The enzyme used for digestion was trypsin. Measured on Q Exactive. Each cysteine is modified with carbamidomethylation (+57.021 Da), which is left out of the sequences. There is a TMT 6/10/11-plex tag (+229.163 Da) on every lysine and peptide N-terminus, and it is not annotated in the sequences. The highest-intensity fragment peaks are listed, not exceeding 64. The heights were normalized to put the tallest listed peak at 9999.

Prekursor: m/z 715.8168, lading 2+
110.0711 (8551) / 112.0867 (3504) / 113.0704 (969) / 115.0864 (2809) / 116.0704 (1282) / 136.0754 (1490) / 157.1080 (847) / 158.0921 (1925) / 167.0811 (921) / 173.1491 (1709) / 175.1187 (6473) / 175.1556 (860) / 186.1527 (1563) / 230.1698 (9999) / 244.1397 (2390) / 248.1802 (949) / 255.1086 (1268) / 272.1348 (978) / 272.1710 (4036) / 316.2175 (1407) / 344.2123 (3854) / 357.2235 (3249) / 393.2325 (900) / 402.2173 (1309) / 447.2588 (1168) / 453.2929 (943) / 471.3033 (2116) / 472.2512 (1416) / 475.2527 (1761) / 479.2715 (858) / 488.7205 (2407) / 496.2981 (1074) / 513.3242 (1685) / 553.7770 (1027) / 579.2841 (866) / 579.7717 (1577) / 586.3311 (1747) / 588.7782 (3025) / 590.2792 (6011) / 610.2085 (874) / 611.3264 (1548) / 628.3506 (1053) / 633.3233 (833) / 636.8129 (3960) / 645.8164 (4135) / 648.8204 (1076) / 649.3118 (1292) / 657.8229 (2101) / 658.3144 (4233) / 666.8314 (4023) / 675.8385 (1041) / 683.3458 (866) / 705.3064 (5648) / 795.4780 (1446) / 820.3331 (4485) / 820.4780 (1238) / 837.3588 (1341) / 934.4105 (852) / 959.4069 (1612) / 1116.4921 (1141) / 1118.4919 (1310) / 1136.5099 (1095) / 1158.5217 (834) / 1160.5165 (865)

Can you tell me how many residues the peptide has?
9 residues in total.

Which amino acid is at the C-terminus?
It is arginine (R).

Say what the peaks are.
175.12 y1; 344.21 b1; 475.25 b2; 590.28 b3; 705.31 b4; 820.33 b5; 488.72 b6 2+; 157.11 y1-H2O; 158.09 y1-NH3; 244.14 y2-H3PO4; 357.22 y3-H3PO4; 513.32 y4-H3PO4; 628.35 y5-H3PO4; 959.41 b6-NH3; 579.77 b8-H3PO4 2+; 316.22 a1; 447.26 a2; 666.83 parent-H3PO4 2+; 112.09 R-NH3 immonium; 230.17 tag ion

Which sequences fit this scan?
{"NMDDDRLS(+79.97)R": "almost certain, 99%"}

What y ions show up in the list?
y1.

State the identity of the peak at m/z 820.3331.
m/z 820.3331 is labelled b5, which refers to the first 5 residues (NMDDD), charge 1+.

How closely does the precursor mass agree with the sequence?
m/z (calc) = 715.8185; error = -2.3 ppm.